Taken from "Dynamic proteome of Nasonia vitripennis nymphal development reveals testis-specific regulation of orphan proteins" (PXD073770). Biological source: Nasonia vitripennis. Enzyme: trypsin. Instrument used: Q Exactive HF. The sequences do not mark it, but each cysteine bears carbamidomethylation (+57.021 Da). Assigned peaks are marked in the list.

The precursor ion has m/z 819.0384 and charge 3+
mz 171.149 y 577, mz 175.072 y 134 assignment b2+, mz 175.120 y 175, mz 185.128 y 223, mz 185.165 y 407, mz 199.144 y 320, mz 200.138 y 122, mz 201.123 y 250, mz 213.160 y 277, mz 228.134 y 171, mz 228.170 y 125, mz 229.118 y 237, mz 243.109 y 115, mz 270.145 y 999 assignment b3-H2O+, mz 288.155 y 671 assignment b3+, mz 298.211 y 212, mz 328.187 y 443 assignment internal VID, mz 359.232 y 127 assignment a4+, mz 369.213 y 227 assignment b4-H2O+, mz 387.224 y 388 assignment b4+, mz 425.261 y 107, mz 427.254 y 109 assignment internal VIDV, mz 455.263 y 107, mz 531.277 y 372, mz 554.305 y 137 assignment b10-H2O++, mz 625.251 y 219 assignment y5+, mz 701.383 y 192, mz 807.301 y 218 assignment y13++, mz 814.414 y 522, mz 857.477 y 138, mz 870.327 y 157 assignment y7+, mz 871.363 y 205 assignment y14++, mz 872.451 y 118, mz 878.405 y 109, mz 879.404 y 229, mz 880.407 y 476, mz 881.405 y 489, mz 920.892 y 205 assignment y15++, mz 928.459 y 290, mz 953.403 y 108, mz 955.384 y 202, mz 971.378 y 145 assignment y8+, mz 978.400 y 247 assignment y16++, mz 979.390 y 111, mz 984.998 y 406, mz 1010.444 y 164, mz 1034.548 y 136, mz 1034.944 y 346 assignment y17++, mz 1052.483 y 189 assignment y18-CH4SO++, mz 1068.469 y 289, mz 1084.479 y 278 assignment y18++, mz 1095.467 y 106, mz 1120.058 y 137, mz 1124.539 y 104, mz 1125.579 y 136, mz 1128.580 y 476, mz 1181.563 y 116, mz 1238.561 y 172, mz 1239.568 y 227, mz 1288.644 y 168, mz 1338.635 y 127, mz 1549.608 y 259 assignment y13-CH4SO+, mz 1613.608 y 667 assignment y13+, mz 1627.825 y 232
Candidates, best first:
* SSIVIDVKPWDDETNMSDM[Oxidation]EK - probable, 95%
Theoretical neutral mass: 2454.0931 Da
Precursor mass error: +0.1 ppm
Cleavages seen: 10 of 20
Organism: Nasonia vitripennis
Neutral mass: 2454.093 Da
Residues whose order the peaks leave open: P9-E13, N15-M16, S17-K21